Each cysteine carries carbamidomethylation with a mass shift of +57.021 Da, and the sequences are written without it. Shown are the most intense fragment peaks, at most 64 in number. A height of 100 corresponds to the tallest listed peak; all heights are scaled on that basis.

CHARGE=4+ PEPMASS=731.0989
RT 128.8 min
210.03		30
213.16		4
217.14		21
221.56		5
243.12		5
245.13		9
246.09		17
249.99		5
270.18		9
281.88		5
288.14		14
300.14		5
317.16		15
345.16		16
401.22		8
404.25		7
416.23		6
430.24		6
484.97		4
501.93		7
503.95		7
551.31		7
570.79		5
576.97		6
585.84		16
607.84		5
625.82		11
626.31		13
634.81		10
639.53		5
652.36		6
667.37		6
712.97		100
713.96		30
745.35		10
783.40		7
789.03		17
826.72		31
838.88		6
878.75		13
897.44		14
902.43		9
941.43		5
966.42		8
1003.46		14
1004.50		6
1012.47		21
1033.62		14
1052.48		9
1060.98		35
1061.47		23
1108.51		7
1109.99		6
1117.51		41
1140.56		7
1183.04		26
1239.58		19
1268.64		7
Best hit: VGMGVLMLDSDKYEDQKDNMTFGSIK
Match confidence: firm
Chemical formula: C125H201N31O43S3
Precursor mass error: +0.3 ppm
Explained intensity: 63%
Backbone bonds with an ion: 17 of 25
Neutral mass: 2920.366 Da
What each peak is:
213.16: VL internal
217.14: LM-CO internal
245.13: LM internal
246.09: NM internal
270.18: GVL internal
288.14: b3
317.16: a4
345.16: b4
401.22: MGVL internal
404.25: y4
551.31: y5
570.79: y10^2
625.82: y11-H2O^2
626.31: y11-NH3^2
634.81: y11^2
652.36: y6
745.35: y19^3
783.40: y7
789.03: y20^3
826.72: y21^3
878.75: y23^3
897.44: y8
902.43: y15^2
941.43: y25^3
1003.46: y17^2
1012.47: y9
1052.48: y18-NH3^2
1060.98: y18^2
1061.47: b19-NH3^2
1108.51: y19-H2O^2
1117.51: y19^2
1140.56: y10
1183.04: y20^2
1239.58: y21^2
1268.64: y11

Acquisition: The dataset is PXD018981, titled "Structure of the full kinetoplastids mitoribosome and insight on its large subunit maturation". Organisms in this study: Leishmania tarentolae and Trypanosoma cruzi cruzi. The protease used was trypsin. The instrument used was Q Exactive.